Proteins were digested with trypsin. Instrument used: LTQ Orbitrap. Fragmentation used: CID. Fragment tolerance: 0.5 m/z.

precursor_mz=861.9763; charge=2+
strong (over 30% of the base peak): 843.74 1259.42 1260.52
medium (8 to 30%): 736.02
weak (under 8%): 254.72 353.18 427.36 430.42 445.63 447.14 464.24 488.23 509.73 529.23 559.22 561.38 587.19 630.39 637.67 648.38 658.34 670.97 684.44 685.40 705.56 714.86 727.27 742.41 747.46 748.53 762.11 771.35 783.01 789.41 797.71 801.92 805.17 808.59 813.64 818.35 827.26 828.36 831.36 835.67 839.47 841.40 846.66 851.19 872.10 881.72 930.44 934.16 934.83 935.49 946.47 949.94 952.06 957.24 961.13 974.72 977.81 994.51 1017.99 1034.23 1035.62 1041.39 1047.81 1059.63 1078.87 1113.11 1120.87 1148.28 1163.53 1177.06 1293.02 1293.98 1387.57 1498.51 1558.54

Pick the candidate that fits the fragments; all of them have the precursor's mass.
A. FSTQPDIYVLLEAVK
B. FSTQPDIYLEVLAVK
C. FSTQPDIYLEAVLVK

Option B. Per candidate, the matched b and y ions number 11 for A, 14 for B and 12 for C.

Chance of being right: 0.99
Assignments: 1259.42: y11; 1260.52: y11+i; 736.02: y13-18(2+); 464.24: b4; 630.39: y11(2+); 1047.81: y9; 430.42: y4; 789.41: b7